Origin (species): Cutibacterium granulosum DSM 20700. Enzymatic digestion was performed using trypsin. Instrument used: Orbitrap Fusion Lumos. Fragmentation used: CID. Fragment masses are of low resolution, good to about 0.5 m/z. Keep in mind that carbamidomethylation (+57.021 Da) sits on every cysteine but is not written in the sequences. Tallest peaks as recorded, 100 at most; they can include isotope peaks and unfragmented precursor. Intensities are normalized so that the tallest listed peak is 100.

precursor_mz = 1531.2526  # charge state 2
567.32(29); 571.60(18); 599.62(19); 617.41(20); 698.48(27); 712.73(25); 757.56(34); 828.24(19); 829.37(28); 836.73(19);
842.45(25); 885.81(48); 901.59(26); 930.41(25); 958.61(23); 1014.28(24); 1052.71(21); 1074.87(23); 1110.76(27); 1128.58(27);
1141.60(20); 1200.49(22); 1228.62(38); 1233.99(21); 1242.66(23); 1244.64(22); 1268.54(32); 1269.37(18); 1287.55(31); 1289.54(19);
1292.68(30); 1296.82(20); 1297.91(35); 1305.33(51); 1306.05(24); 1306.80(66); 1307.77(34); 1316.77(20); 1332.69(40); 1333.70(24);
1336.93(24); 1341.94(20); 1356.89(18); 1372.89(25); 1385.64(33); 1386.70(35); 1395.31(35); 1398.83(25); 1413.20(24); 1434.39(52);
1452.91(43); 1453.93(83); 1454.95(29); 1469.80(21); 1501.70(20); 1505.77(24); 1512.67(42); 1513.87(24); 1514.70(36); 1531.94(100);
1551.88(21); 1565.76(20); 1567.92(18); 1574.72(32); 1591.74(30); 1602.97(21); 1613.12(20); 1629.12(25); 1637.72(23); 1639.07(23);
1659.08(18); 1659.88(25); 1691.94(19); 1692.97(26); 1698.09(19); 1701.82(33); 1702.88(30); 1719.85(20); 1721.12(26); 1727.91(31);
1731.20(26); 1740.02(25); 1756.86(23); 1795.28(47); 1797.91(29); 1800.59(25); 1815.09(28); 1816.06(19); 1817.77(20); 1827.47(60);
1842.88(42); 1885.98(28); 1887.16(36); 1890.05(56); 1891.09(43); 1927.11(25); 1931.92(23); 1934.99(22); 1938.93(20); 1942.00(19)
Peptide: ALEGVVMELDDCAFGNLVNIEIGDDPKK (confidence 90%)
Elemental formula: C132H213N33O46S2
Theoretical neutral mass: 3060.4784 Da
Precursor error: +4.0 ppm
Bond coverage: 7 of 27
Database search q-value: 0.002
Neutral mass: 3060.491 Da
Assigned peaks: 829.37 b8+, 901.59 y8+, 1128.58 y10+, 1296.82 y23++, 1332.69 b12+, 1333.70 b12+ isotope, 1385.64 b13-H2O+, 1386.70 b13-H2O+ isotope, 1659.08 y15+, 1817.77 b17-NH3+, 1890.05 y17+, 1891.09 y17+ isotope